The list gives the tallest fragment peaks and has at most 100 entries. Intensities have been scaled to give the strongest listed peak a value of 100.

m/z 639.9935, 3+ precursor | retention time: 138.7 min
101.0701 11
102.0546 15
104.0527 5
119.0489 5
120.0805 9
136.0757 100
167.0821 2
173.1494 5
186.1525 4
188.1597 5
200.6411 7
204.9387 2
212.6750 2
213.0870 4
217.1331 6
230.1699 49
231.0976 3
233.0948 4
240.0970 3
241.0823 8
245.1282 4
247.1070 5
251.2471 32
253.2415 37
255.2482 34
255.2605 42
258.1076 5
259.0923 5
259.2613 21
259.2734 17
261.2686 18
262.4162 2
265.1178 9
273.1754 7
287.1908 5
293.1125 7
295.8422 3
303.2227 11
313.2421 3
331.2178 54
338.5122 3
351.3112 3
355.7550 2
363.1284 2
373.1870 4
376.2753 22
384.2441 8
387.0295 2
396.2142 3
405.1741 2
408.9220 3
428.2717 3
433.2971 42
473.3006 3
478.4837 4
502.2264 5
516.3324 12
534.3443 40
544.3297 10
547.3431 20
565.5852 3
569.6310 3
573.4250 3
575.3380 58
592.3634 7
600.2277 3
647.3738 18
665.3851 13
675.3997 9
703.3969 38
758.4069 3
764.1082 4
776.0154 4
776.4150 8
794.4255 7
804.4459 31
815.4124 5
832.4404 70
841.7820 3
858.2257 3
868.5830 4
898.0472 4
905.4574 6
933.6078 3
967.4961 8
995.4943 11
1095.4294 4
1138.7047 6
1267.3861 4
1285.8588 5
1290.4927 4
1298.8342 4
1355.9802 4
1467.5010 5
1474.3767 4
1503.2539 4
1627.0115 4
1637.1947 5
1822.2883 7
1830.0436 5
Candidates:
1) [TMT6plex]-TPFQEYEEMTGK[TMT6plex] [confident]
Mods: a TMT 6/10/11-plex tag on the N-terminus and a TMT 6/10/11-plex tag on K12
Calculated mass: 1916.9596 Da
Precursor error: -0.5 ppm
Measured neutral mass: 1916.959 Da
Fragment assignments: 101.07 -> Q immonium, 102.05 -> E immonium, 104.05 -> M immonium, 120.08 -> F immonium, 136.08 -> Y immonium, 217.13 -> internal PF-CO, 230.17 -> intact tag, 231.10 -> internal EE-CO, 233.09 -> internal MT, 240.10 -> internal QE-H2O, 241.08 -> internal EE-H2O, 245.13 -> internal PF, 258.11 -> internal QE, 259.09 -> internal EE, 265.12 -> internal EY-CO, 293.11 -> internal EY, 303.22 -> a1+, 331.22 -> b1+, 373.19 -> internal PFQ, 376.28 -> y1+, 405.17 -> internal FQE, 428.27 -> b2+, 433.30 -> y2+, 502.23 -> internal PFQE, 516.33 -> y3-H2O+, 534.34 -> y3+, 547.34 -> a3+, 575.34 -> b3+, 647.37 -> y4-H2O+, 665.39 -> y4+, 675.40 -> a4+, 703.40 -> b4+, 776.42 -> y5-H2O+, 794.43 -> y5+, 804.45 -> a5+, 815.41 -> b5-NH3+, 832.44 -> b5+, 905.46 -> y6-H2O+, 995.49 -> b6+

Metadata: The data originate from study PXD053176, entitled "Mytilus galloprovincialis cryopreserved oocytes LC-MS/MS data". In terms of species, the sample is from Mytilus galloprovincialis. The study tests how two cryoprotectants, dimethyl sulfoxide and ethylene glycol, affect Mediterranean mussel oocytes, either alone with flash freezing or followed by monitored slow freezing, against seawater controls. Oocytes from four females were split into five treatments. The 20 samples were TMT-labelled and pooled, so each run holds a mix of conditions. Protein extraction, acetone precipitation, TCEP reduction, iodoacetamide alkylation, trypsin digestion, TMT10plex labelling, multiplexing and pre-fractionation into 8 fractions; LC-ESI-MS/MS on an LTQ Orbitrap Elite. The protease used was trypsin. What were the spectra measured on? LTQ Orbitrap Elite.